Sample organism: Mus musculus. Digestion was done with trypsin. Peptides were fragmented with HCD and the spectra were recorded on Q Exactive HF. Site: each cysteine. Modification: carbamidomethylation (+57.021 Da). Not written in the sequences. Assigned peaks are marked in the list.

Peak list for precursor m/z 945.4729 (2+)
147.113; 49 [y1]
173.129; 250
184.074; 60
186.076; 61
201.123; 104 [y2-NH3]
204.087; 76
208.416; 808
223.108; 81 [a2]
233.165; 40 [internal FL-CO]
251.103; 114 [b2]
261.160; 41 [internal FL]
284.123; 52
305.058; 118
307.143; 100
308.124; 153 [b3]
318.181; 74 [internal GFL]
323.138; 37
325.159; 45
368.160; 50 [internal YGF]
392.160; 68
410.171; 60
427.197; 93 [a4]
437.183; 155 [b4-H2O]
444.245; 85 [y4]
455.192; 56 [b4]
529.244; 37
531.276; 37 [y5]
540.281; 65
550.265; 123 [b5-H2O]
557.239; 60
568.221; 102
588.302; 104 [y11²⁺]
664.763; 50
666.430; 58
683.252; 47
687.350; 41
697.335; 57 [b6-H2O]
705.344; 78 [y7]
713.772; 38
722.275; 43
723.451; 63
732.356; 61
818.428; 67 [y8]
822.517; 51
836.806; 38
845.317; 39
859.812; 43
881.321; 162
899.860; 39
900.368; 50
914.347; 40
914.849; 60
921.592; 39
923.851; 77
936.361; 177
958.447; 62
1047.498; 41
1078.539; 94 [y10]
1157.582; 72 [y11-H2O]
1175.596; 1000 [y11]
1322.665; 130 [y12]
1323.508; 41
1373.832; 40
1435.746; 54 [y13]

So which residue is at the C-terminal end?
K, lysine.

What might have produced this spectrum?
* SYGFLFPPYLSSSPEAK | high

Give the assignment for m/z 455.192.
m/z 455.192 is assigned as b4, that is, the first 4 residues (SYGF), charge 1+.

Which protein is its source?
Autotaxin (Enpp2, Q9R1E6), residues 676 to 692.